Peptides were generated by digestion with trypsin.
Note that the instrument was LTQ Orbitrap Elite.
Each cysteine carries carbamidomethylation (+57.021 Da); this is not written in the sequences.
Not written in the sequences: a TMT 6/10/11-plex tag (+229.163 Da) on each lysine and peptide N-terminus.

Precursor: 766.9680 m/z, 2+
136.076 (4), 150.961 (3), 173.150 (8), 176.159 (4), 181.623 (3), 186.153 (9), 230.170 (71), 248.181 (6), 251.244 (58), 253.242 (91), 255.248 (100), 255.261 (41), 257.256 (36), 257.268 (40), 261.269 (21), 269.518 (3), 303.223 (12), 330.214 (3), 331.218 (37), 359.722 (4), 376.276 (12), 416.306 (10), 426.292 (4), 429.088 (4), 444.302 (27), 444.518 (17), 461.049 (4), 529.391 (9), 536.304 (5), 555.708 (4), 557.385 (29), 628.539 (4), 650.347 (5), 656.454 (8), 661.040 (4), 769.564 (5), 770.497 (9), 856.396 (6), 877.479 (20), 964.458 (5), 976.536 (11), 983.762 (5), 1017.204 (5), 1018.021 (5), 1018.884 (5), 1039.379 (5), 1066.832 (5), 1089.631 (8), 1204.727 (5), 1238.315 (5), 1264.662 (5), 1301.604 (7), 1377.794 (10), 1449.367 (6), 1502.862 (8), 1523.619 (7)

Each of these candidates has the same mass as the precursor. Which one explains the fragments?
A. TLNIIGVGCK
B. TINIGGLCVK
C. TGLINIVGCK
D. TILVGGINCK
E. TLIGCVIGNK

Option: D; peptide: TILVGGINCK.

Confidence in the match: very strong, 99%
Labelled peaks: intact tag = 230.170, a1 = 303.223, b1 = 331.218, y1 = 376.276, a2 = 416.306, b2-H2O = 426.292, b2 = 444.302, a3 = 529.391, y2 = 536.304, b3 = 557.385, y3 = 650.347, b4 = 656.454, b6 = 770.497, y6 = 877.479, y7 = 976.536, y8 = 1089.631